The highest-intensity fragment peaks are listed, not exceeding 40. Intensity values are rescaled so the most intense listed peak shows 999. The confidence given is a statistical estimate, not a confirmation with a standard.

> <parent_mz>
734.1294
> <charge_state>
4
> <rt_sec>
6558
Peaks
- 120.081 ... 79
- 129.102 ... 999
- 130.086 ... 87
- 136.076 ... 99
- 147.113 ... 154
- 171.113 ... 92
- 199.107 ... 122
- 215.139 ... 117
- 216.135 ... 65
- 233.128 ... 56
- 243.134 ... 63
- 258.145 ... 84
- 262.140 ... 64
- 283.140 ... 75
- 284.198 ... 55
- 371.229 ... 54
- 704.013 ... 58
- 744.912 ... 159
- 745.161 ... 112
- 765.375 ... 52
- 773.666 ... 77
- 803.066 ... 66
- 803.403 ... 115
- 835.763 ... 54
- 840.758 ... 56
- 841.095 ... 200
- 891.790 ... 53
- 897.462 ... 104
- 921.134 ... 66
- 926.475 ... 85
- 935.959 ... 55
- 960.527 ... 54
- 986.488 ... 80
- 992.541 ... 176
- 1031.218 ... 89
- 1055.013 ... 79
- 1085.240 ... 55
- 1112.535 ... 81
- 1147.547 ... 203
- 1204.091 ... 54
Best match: [+57.0215]-VSGLLLANHTNISSLFDRC[+57.0215]LQQFDK (prob. 0.30)
Precursor neutral mass: 2932.488 Da
Assigned peaks:
ion	m/z
y1	147.113
y2	262.140
y15^2	935.959
y16^2	986.488
y17^2	1055.013
y19^2	1147.547
y19^3	765.375
y20^2	1204.091
y20^3	803.066
y21^3	840.758
y23^3	897.462
y24^3	926.475
y1-NH3	130.086
b3-H2O	283.140
a1	129.102
a2	216.135
GL internal	171.113
SGL internal	258.145
GLL internal	284.198
SGLL internal	371.229
immonium F	120.081
y20^3 iso1	803.403

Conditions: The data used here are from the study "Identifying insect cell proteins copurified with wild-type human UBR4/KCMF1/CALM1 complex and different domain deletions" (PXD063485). The analysed material came from Trichoplusia ni. The sample: strain: High Five cells; material: purified recombinant human UBR4/KCMF1/CALM1 complex with copurified insect proteins; extract: HisTrap affinity and size-exclusion purification. Digestion: trypsin. Spectra were recorded on Orbitrap Exploris 480 using HCD fragmentation.